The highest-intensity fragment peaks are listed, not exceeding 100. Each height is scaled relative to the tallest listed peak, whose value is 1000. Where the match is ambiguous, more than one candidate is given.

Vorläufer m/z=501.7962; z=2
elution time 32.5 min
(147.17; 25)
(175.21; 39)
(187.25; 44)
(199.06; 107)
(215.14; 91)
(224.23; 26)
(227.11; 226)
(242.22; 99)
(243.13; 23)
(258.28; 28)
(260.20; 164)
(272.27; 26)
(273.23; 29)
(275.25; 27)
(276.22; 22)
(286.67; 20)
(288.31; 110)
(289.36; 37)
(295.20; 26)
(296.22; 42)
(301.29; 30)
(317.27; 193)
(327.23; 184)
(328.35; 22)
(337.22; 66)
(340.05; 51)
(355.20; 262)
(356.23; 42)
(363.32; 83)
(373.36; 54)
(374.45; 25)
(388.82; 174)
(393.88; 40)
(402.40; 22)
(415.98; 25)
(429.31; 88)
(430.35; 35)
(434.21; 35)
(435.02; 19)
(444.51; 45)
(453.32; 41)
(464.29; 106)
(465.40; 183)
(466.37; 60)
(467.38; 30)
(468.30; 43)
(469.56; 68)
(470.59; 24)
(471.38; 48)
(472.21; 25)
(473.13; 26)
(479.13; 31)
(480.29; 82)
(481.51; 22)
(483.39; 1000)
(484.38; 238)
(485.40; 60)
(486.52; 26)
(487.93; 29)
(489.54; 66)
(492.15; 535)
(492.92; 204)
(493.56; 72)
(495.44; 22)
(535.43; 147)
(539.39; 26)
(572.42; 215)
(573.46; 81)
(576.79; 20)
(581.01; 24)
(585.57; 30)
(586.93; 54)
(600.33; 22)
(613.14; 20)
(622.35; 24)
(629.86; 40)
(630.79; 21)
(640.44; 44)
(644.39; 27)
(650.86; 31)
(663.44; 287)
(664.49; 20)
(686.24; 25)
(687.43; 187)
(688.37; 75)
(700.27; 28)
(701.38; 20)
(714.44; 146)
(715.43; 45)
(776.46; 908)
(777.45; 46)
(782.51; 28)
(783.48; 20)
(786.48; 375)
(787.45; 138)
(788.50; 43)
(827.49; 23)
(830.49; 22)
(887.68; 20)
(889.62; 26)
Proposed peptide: LLLQATSEK (99%)
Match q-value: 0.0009 | Neutral mass: 1001.578 Da | Order taken from the database: S7-E8
Peaks accounted for:
147.17 → y1
363.32 → y3
464.29 → y4
535.43 → y5
663.44 → y6
776.46 → y7
388.82 → y7^2
889.62 → y8
227.11 → b2
468.30 → b4
539.39 → b5
640.44 → b6
622.35 → b6-H2O
199.06 → a2
664.49 → y6+i
777.45 → y7+i

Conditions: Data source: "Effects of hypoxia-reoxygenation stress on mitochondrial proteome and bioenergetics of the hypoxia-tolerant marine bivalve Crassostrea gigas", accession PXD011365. Organism(s): Magallana gigas. Sample conditions: material: gill mitochondria. Cleavage enzyme: trypsin. Peptide fragmentation: CID. MS2 resolution: low (0.5 m/z tolerance).